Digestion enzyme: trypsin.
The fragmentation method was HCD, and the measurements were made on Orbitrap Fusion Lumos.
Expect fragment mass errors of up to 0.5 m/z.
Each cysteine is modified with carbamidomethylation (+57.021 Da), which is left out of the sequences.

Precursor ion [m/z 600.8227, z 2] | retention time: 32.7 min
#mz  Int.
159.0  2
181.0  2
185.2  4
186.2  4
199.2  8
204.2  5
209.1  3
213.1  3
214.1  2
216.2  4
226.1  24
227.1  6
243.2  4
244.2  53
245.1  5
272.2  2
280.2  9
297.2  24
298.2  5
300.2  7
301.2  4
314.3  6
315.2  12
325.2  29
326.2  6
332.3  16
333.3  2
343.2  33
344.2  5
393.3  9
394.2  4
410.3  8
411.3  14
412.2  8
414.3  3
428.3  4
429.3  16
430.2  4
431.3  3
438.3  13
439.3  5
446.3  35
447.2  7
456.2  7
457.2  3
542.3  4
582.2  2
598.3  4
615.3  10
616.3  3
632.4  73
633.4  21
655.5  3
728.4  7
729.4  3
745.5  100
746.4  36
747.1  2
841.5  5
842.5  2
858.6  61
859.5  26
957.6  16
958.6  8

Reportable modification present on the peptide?
None.

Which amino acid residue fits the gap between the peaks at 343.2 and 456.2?
The spacing comes out at 113.0. That corresponds to leucine or isoleucine (L/I), residue mass 113.1.

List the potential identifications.
ENVILWNQGK - 99%

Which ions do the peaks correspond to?
y2 204.2
y3 332.3
y4 446.3
y5 632.4
y6 745.5
y7 858.6
y8 957.6
b2 244.2
b3 343.2
b4 456.2
y2-H2O 186.2
y3-H2O 314.3
y4-NH3 429.3
y5-NH3 615.3
y6-NH3 728.4
b2-H2O 226.1
b3-H2O 325.2
b4-H2O 438.3
a2 216.2
a3 or y3-NH3 315.2
y4-NH3 iso1 430.2
y4 iso1 447.2
y5-NH3 iso1 616.3
y5 iso1 633.4
y6-NH3 iso1 729.4
y6 iso1 746.4
y7 iso1 859.5
y8 iso1 958.6

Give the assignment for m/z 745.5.
mz=745.5; ion=y6; description=the last 6 residues (LWNQGK), charge 1+